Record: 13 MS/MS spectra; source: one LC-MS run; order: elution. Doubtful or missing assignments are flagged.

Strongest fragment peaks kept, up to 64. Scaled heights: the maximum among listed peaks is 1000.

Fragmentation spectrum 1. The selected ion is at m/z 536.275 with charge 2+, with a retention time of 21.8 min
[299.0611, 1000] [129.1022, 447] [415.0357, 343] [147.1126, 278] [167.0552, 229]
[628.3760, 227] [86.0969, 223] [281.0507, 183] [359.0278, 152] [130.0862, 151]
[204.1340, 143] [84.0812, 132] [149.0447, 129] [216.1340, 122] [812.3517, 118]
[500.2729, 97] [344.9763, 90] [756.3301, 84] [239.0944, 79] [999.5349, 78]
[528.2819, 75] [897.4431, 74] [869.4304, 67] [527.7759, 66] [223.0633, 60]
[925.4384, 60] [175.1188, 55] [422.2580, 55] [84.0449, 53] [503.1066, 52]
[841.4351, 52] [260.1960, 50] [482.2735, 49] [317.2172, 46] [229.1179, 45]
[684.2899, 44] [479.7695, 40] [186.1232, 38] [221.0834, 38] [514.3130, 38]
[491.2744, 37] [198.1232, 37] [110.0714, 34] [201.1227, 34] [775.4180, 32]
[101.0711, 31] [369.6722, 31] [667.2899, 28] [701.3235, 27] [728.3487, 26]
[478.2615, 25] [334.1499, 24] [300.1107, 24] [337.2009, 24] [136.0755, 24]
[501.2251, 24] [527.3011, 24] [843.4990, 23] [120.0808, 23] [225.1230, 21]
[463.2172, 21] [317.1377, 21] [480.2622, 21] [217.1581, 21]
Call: unassigned

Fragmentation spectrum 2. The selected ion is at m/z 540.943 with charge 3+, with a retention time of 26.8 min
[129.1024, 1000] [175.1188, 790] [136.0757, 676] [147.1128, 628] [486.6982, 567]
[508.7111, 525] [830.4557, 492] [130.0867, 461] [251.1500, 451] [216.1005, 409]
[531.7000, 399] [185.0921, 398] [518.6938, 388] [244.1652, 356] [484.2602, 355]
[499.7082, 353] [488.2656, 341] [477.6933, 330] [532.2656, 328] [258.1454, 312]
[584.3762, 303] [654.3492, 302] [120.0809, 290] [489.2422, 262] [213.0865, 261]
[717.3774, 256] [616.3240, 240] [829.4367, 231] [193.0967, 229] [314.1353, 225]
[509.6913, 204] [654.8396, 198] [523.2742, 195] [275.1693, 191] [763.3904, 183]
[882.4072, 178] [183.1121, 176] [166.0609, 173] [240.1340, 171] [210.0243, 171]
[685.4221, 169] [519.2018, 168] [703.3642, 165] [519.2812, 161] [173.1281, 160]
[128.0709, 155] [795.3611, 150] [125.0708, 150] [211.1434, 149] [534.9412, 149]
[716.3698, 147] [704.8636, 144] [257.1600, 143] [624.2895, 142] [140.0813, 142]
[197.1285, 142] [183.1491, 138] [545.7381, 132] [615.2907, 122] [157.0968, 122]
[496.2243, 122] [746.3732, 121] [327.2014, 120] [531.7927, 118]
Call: (+26)-EGTYQGHHTPIVQK
Confidence: 0.80
Assignments: 128.0709 is a1; 129.1024 is y1-H2O; 130.0867 is y1-NH3; 136.0757 is Y immonium; 147.1128 is y1; 185.0921 is a2; 213.0865 is b2; 244.1652 is y4(2+); 257.1600 is y2-H2O; 258.1454 is y2-NH3; 275.1693 is y2; 314.1353 is b3; 534.9412 is precursor-H2O(3+); 584.3762 is y5; 615.2907 is b11-H2O(2+); 624.2895 is b11(2+); 654.3492 is y11(2+); 685.4221 is y6; 704.8636 is y12(2+)

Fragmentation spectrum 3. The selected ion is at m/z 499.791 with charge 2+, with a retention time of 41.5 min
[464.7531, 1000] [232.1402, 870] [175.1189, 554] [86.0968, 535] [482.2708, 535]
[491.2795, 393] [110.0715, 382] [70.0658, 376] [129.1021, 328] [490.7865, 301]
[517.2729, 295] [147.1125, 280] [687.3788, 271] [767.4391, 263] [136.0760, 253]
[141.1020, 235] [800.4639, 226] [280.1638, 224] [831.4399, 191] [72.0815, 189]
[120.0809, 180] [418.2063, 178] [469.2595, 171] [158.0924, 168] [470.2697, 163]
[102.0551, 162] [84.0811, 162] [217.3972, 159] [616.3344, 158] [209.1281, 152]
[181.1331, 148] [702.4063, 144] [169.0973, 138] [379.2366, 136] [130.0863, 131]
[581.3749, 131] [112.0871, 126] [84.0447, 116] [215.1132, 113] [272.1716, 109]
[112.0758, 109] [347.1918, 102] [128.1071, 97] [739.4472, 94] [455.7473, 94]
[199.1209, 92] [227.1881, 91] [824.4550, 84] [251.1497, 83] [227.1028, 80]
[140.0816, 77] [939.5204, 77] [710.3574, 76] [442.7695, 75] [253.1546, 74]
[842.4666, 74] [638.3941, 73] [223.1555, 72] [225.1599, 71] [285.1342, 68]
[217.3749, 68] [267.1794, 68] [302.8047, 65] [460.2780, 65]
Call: (ac)-RIAVVGEGR
Confidence: 0.85
Assignments: 72.0815 is V immonium; 84.0447 is E-H2O immonium; 86.0968 is L/I immonium; 102.0551 is E immonium; 112.0871 is R-NH3 immonium; 158.0924 is y1-NH3; 175.1189 is y1; 199.1209 is b1; 215.1132 is y2-NH3; 232.1402 is y2; 418.2063 is y4; 490.7865 is precursor-H2O(2+); 491.2795 is precursor-NH3(2+); 517.2729 is y5; 581.3749 is b5; 616.3344 is y6; 638.3941 is b6; 687.3788 is y7; 739.4472 is a7; 767.4391 is b7; 800.4639 is y8; 824.4550 is b8

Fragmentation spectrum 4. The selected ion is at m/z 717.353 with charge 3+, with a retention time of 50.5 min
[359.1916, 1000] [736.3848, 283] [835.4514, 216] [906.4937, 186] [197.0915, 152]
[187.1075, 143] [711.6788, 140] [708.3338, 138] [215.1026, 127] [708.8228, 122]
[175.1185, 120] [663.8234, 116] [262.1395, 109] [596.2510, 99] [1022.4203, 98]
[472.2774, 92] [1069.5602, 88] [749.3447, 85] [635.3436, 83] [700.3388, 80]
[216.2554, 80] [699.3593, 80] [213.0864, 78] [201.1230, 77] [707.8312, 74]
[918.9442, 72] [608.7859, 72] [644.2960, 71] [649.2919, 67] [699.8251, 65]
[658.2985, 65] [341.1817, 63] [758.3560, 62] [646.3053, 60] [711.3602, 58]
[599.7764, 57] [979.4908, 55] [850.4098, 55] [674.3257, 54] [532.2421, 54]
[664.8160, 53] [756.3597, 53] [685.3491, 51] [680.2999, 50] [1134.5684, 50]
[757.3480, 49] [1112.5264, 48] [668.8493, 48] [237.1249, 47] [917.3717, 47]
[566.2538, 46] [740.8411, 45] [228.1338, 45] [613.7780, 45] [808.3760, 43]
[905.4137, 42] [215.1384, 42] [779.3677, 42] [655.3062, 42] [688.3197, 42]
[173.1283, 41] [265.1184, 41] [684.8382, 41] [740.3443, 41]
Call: (ac)-ATVHDNKDGTYAVTYIPDK
Confidence: 0.85
Assignments: 173.1283 is int. TV-CO; 187.1075 is a2; 197.0915 is b2-H2O; 201.1230 is int. TV; 213.0864 is int. PD; 215.1026 is b2; 237.1249 is int. TY-CO; 262.1395 is y2; 265.1184 is int. TY; 341.1817 is y3-H2O; 359.1916 is y3; 472.2774 is y4; 532.2421 is b10-H2O(2+); 566.2538 is b5; 613.7780 is b11-H2O(2+); 635.3436 is y5; 649.2919 is b12-H2O(2+); 658.2985 is b12(2+); 680.2999 is b6; 707.8312 is b13(2+); 711.6788 is precursor-NH3(3+); 736.3848 is y6; 749.3447 is b14-H2O(2+); 758.3560 is b14(2+); 835.4514 is y7; 850.4098 is y15(2+); 905.4137 is b8-H2O; 906.4937 is y8; 918.9442 is y16(2+); 1069.5602 is y9

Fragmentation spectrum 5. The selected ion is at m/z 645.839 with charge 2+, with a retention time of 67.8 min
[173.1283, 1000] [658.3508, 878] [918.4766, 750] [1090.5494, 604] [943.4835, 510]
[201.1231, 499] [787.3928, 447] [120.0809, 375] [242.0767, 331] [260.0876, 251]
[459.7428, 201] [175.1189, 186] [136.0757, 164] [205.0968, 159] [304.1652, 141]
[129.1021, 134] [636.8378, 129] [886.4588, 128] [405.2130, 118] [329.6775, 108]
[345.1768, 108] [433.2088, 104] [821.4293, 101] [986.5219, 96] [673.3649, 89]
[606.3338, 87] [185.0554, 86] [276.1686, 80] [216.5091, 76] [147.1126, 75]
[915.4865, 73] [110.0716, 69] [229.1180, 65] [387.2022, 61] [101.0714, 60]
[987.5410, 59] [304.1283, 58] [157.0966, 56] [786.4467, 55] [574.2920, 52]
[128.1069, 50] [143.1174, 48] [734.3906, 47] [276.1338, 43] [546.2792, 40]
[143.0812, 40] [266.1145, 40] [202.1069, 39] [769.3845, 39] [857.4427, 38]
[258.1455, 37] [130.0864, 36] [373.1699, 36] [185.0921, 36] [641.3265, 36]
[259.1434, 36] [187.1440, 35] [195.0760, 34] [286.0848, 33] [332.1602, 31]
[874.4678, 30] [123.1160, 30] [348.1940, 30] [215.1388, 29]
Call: TVFGVEPD(cam)LTR
Confidence: 0.70
Assignments: 120.0809 is F immonium; 129.1021 is int. GV-CO; 157.0966 is int. GV; 173.1283 is a2; 175.1189 is y1; 187.1440 is int. LT-CO; 201.1231 is b2; 205.0968 is int. FG; 215.1388 is int. LT; 229.1180 is int. VE; 276.1686 is y2; 304.1652 is int. VFG; 329.6775 is y5(2+); 348.1940 is b3; 387.2022 is b4-H2O; 405.2130 is b4; 433.2088 is int. FGVE; 636.8378 is precursor-H2O(2+); 641.3265 is y5-NH3; 658.3508 is y5; 769.3845 is y6-H2O; 787.3928 is y6; 886.4588 is y7; 943.4835 is y8; 1090.5494 is y9

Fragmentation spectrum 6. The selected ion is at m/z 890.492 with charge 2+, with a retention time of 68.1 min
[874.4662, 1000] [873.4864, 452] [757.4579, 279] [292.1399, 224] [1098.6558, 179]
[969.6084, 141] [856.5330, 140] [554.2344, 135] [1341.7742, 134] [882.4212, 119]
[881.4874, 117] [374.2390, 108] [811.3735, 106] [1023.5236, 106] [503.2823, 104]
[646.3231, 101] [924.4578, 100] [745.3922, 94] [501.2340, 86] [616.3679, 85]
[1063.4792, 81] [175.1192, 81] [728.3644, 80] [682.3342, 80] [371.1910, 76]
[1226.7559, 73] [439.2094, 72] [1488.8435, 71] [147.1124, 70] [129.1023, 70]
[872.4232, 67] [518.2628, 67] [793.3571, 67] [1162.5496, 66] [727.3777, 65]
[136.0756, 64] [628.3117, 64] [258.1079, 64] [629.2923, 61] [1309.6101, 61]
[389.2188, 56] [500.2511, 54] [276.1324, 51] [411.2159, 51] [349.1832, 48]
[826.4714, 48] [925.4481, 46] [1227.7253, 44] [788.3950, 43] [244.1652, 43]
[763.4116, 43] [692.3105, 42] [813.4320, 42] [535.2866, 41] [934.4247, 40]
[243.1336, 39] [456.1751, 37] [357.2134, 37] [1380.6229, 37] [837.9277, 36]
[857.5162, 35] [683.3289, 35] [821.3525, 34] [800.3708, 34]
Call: (+26)-AGHFDKEIVPVLVSSR
Confidence: 0.80
Assignments: 175.1192 is y1; 292.1399 is b3; 349.1832 is y3; 411.2159 is a4; 439.2094 is b4; 554.2344 is b5; 682.3342 is b6; 757.4579 is y7; 793.3571 is b7-H2O; 811.3735 is b7; 856.5330 is y8; 881.4874 is precursor-H2O(2+); 924.4578 is b8; 969.6084 is y9; 1023.5236 is b9; 1098.6558 is y10; 1226.7559 is y11; 1341.7742 is y12; 1488.8435 is y13

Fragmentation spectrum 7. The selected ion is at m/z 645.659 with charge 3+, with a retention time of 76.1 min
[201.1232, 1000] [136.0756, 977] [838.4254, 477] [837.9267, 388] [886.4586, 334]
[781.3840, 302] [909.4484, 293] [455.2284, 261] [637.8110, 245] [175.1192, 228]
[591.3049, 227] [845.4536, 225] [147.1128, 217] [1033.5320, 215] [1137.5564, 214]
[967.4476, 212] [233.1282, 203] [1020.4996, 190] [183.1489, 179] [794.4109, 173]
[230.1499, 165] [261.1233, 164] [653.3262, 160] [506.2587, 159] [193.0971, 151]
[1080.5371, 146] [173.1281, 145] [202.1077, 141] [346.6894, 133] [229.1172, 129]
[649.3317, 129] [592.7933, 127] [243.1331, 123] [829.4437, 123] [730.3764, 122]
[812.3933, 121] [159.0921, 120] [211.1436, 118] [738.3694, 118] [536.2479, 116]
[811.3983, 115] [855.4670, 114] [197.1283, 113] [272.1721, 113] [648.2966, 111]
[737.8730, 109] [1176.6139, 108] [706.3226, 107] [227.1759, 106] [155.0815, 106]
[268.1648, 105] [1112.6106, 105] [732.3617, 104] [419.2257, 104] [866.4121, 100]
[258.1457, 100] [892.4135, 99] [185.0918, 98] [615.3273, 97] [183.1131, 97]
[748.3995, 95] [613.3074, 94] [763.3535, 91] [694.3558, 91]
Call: YPSLSLHGIE(cam)GAFSGSGAK
Confidence: 0.60
Alternatives: YPSLSLH(cam)GIEGAFSGSGAK, probability 0.15
Localization is not certain.
Assignments (first sequence): 136.0756 is Y immonium; 147.1128 is y1; 185.0918 is int. PS; 201.1232 is y2-NH3; 233.1282 is a2; 258.1457 is y3-NH3; 261.1233 is b2; 419.2257 is y5; 506.2587 is y6; 591.3049 is y18(3+); 637.8110 is y13(2+); 653.3262 is y7; 694.3558 is y14(2+); 737.8730 is y15(2+); 738.3694 is y15(2+) M+1; 781.3840 is y9; 794.4109 is y16(2+); 837.9267 is y17(2+); 838.4254 is y17(2+) M+1; 886.4586 is y18(2+); 967.4476 is y10; 1080.5371 is y11; 1137.5564 is y12

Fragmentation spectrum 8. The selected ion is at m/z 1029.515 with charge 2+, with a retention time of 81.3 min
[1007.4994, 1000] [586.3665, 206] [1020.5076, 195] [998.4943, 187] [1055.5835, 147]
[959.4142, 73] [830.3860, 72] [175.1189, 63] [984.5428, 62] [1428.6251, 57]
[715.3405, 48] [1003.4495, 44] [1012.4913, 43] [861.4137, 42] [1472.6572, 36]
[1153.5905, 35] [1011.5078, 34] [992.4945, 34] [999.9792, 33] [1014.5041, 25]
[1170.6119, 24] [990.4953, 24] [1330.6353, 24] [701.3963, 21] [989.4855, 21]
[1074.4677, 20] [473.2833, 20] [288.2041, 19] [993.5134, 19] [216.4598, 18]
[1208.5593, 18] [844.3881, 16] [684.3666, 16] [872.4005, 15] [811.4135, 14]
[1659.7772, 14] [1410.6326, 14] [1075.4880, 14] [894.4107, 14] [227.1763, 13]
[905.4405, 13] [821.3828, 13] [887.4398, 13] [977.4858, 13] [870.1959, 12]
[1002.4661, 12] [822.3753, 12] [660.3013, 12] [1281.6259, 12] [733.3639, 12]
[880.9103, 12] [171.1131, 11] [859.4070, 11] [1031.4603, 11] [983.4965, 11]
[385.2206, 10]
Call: ILATPPQEDAPSVDIANIR, carrying a calcium ion in place of two protons (+37.947 Da) at an undetermined site
Confidence: 0.90
Assignments: 175.1189 is y1; 227.1763 is b2; 288.2041 is y2; 385.2206 is y3-NH3; 473.2833 is y4; 586.3665 is y5; 660.3013 is y12-H2O(2+); 684.3666 is y6-NH3; 701.3963 is y6; 821.3828 is y15-H2O(2+); 830.3860 is y15(2+); 872.4005 is y16-NH3(2+); 880.9103 is y16(2+); 984.5428 is y9; 1003.4495 is b9; 1020.5076 is precursor-H2O(2+); 1055.5835 is y10; 1074.4677 is b10; 1153.5905 is y11-NH3; 1170.6119 is y11; 1472.6572 is b14; 1659.7772 is y15

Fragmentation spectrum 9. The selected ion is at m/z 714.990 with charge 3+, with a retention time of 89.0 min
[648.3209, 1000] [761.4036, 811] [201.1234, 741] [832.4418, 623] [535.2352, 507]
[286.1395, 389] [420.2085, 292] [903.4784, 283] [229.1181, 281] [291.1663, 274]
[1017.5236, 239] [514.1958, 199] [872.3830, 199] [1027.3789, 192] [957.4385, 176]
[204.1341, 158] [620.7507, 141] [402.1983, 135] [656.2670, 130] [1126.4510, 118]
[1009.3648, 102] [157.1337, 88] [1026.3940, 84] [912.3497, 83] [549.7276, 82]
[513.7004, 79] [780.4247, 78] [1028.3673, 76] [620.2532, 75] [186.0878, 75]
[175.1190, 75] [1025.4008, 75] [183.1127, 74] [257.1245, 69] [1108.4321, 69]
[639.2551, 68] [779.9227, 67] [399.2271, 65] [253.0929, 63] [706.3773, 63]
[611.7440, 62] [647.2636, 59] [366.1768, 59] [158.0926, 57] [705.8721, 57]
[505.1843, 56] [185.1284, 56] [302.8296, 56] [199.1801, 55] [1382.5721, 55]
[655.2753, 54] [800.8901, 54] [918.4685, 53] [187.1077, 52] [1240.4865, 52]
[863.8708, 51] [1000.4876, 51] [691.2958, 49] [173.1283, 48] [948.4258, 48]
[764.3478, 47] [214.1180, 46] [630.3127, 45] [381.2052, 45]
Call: DLGLSESGEDVNAAILDESGK, carrying an aluminium ion in place of three protons (+23.958 Da) at an undetermined site
Confidence: 0.90
Assignments: 157.1337 is int. AI-CO; 158.0926 is int. NA-CO; 185.1284 is int. AI; 186.0878 is int. NA; 187.1077 is y2-NH3; 201.1234 is a2; 204.1341 is y2; 214.1180 is int. VN; 229.1181 is b2; 257.1245 is int. NAA; 286.1395 is b3; 291.1663 is y3; 381.2052 is y7(2+); 399.2271 is b4; 402.1983 is y4-H2O; 420.2085 is y4; 535.2352 is y5; 630.3127 is y6-H2O; 639.2551 is b6; 648.3209 is y6; 761.4036 is y7; 832.4418 is y8; 863.8708 is y17-H2O(2+); 903.4784 is y9; 912.3497 is b9; 1000.4876 is y10-NH3; 1009.3648 is b10-H2O; 1017.5236 is y10; 1027.3789 is b10; 1108.4321 is b11-H2O; 1126.4510 is b11; 1240.4865 is b12; 1382.5721 is b14

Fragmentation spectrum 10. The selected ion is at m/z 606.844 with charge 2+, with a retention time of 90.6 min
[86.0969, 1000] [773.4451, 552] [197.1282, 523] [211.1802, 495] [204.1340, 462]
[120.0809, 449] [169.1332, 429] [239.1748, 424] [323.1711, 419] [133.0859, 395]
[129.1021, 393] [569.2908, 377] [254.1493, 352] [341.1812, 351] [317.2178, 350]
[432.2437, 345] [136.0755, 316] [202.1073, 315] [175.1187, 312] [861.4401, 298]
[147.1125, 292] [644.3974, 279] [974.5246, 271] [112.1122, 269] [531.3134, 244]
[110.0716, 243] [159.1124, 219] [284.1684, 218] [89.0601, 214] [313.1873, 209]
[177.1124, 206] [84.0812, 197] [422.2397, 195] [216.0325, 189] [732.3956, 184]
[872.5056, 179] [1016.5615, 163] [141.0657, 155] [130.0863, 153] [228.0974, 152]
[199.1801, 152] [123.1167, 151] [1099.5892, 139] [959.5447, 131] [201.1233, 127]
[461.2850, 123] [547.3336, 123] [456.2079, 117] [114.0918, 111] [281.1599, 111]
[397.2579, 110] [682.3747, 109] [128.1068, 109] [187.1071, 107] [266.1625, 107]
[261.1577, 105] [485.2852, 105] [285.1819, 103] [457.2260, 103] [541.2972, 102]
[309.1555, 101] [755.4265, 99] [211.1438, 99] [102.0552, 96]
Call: (+26)-LGGSVELVDIGK
Confidence: 0.90
Assignments: 84.0812 is K-NH3 immonium; 86.0969 is L/I immonium; 102.0552 is E immonium; 112.1122 is a1; 129.1021 is y1-H2O; 130.0863 is y1-NH3; 147.1125 is y1; 169.1332 is a2; 187.1071 is y2-NH3; 197.1282 is b2; 204.1340 is y2; 254.1493 is b3; 313.1873 is a4; 317.2178 is y3; 323.1711 is b4-H2O; 341.1812 is b4; 422.2397 is b5-H2O; 432.2437 is y4; 457.2260 is int. ELVD; 531.3134 is y5; 541.2972 is a6; 569.2908 is b6; 644.3974 is y6; 682.3747 is b7; 755.4265 is y7-H2O; 773.4451 is y7; 872.5056 is y8; 959.5447 is y9; 1016.5615 is y10

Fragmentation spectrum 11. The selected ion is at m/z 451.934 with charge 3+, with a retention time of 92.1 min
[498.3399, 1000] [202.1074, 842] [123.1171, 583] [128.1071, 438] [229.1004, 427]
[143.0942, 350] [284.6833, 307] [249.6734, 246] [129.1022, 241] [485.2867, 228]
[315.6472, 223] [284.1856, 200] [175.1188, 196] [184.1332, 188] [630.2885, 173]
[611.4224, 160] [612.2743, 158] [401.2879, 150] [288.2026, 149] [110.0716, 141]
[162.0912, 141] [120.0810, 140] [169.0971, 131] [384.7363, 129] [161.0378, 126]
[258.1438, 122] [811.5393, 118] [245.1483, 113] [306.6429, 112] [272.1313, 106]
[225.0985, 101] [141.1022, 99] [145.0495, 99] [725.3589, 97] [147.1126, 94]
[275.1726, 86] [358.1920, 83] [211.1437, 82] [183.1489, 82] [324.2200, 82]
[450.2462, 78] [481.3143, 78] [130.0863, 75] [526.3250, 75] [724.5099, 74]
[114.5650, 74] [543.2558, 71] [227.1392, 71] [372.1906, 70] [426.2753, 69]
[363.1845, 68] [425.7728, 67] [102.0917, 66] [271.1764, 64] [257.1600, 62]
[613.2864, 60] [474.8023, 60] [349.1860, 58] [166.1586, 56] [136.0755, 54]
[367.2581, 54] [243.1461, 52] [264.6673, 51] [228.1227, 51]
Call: (ac)-IYSHSLLPIIR
Confidence: 0.85
Assignments: 110.0716 is H immonium; 128.1071 is a1; 136.0755 is Y immonium; 175.1188 is y1; 249.6734 is y4(2+); 271.1764 is y2-NH3; 272.1313 is b4(2+); 288.2026 is y2; 306.6429 is b5-H2O(2+); 315.6472 is b5(2+); 363.1845 is b6-H2O(2+); 372.1906 is b6(2+); 401.2879 is y3; 474.8023 is y8(2+); 481.3143 is y4-NH3; 498.3399 is y4; 543.2558 is b4; 611.4224 is y5; 612.2743 is b5-H2O; 630.2885 is b5; 724.5099 is y6; 725.3589 is b6-H2O; 811.5393 is y7

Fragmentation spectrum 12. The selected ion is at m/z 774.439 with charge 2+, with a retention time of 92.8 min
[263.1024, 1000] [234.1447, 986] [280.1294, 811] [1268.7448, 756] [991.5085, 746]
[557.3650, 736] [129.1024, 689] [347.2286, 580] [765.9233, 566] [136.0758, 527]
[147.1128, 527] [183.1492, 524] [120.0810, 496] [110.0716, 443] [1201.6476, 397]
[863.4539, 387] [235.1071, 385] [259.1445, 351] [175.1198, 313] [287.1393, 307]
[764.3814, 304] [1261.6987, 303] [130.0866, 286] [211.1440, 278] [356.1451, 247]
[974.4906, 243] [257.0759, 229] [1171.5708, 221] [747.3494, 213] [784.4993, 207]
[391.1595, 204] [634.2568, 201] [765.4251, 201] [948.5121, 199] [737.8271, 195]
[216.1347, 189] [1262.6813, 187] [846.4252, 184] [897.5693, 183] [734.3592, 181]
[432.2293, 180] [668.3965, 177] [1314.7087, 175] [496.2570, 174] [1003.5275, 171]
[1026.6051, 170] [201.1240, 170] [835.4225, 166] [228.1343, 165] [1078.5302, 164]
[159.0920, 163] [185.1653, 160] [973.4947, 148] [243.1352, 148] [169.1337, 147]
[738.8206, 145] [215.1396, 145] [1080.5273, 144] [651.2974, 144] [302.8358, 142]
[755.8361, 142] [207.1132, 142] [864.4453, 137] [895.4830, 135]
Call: KELEEIVQPIISK + a sodium ion in place of a proton (+21.982 Da) (site open)
Confidence: 0.90
Assignments: 129.1024 is y1-H2O; 130.0866 is y1-NH3; 147.1128 is y1; 183.1492 is int. PI-CO; 201.1240 is int. IS; 211.1440 is int. PI; 215.1396 is int. LE-CO; 216.1347 is y2-H2O; 228.1343 is int. VQ; 234.1447 is y2; 243.1352 is int. LE; 263.1024 is b2-NH3; 280.1294 is b2; 347.2286 is y3; 432.2293 is b7(2+); 496.2570 is b8(2+); 557.3650 is y5; 651.2974 is b5; 668.3965 is y6-NH3; 747.3494 is b6-NH3; 764.3814 is b6; 765.4251 is precursor-H2O(2+); 765.9233 is precursor-NH3(2+); 784.4993 is y7; 846.4252 is b7-NH3; 863.4539 is b7; 897.5693 is y8; 973.4947 is b8-H2O; 974.4906 is b8-NH3; 991.5085 is b8; 1201.6476 is b10; 1268.7448 is y11

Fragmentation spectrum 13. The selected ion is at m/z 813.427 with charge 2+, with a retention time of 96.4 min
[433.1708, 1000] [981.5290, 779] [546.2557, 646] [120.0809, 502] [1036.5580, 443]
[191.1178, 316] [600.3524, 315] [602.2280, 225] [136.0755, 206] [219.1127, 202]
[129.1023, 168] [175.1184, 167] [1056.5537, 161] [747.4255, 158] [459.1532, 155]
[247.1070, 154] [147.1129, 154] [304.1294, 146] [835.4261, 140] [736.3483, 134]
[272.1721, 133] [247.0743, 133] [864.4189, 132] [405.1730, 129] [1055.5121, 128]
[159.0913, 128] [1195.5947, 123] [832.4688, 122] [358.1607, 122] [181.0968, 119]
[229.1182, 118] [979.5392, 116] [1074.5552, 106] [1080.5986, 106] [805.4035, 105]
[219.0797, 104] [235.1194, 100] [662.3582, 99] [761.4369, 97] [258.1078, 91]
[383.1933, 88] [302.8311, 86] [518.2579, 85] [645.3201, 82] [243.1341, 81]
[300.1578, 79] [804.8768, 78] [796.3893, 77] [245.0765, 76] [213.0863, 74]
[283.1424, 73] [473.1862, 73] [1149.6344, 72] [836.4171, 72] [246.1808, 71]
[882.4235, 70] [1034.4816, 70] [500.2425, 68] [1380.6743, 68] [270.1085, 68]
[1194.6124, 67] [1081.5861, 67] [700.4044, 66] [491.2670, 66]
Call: (+26)-YGGELVPHFPAWVK
Confidence: 0.90
Assignments: 120.0809 is F immonium; 129.1023 is y1-H2O; 136.0755 is Y immonium; 147.1129 is y1; 159.0913 is W immonium; 219.1127 is a2; 235.1194 is int. PH; 243.1341 is int. EL; 246.1808 is y2; 247.1070 is b2; 300.1578 is int. GEL; 304.1294 is b3; 433.1708 is b4; 491.2670 is y8(2+); 518.2579 is a5; 546.2557 is b5; 600.3524 is y5; 645.3201 is b6; 747.4255 is y6; 981.5290 is y8; 1080.5986 is y9; 1380.6743 is b12

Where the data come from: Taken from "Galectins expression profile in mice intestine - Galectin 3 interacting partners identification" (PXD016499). Species of origin: Mus musculus. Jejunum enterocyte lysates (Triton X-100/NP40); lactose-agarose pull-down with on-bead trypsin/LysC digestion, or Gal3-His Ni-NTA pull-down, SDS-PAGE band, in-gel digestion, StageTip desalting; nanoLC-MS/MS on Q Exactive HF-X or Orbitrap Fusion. Recorded for this sample: strain: C57BL/6; material: jejunum enterocytes. Protein digestion was performed with trypsin. The peptide ions were fragmented by HCD.